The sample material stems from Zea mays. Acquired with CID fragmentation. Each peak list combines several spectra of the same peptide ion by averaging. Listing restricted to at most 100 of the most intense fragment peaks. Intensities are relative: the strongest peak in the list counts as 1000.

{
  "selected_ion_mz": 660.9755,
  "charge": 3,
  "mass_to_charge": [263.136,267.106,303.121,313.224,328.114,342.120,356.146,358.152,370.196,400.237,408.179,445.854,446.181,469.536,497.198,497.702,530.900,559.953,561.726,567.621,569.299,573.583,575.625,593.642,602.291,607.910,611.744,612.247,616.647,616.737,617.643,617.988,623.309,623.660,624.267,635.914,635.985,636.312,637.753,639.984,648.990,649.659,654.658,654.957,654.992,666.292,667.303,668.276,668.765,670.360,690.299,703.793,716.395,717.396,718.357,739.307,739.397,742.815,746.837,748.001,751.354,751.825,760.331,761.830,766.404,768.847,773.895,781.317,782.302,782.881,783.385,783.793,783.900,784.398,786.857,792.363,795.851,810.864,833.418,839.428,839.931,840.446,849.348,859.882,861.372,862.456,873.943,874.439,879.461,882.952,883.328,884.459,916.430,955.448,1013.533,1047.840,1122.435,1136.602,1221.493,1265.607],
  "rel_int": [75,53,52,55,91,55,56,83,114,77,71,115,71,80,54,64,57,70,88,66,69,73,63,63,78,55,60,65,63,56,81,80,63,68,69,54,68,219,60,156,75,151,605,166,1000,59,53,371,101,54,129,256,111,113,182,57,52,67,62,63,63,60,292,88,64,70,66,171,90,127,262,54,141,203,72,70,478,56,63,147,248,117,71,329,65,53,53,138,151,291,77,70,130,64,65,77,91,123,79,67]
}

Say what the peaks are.
m/z 263.136: y2+
m/z 666.292: b5+
m/z 781.317: b6+
m/z 497.198: b8++
m/z 1122.435: b9+
m/z 561.726: b9++
m/z 1221.493: b10+
m/z 668.276: b11++
m/z 703.793: b12++
m/z 760.331: b13++
m/z 795.851: b14++
m/z 859.882: b15++
m/z 916.430: b16++
m/z 751.825: b13-NH3++
m/z 786.857: b14-H2O++
m/z 654.957: precursor-H2O+++
m/z 328.114: int(DPD)
m/z 342.120: int(PDE)
m/z 497.702: b8++ 13C

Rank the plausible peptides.
YHHEVDPDEVNALAQLM (high, 99%)

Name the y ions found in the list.
y2.